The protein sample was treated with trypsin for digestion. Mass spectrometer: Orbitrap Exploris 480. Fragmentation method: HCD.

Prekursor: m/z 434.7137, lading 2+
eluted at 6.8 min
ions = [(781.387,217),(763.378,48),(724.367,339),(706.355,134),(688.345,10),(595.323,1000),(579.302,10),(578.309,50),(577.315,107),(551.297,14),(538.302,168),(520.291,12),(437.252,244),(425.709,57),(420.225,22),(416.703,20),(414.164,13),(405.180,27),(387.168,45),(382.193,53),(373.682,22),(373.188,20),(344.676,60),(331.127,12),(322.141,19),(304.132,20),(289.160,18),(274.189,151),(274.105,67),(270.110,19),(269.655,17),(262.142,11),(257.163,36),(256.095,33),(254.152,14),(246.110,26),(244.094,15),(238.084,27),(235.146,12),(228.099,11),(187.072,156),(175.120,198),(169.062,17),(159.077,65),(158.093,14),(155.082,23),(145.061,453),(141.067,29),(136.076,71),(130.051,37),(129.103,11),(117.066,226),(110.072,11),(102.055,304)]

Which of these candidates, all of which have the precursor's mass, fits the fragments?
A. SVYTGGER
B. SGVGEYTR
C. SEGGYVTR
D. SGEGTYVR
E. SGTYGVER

Option D, SGEGTYVR.

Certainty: secure
Ion assignments: imm E 102.055, a2 117.066, imm Y 136.076, internal GT-H2O 141.067, b2 145.061, y1-NH3 158.093, internal GT 159.077, internal GE-H2O 169.062, y1 175.120, internal GE 187.072, internal GEG 244.094, a3 246.110, b3-H2O 256.095, y2-NH3 257.163, y4^2 269.655, b3 274.105, y2 274.189, y5-H2O^2 289.160, internal GTY-H2O 304.132, internal GTY 322.141, b4 331.127, y7-H2O^2 382.193, b5-H2O 414.164, y3-NH3 420.225, prec-H2O^2 425.709, y3 437.252, y4-H2O 520.291, y4 538.302, y5-H2O 577.315, y5 595.323, y6-H2O 706.355, y6 724.367, y7-H2O 763.378, y7 781.387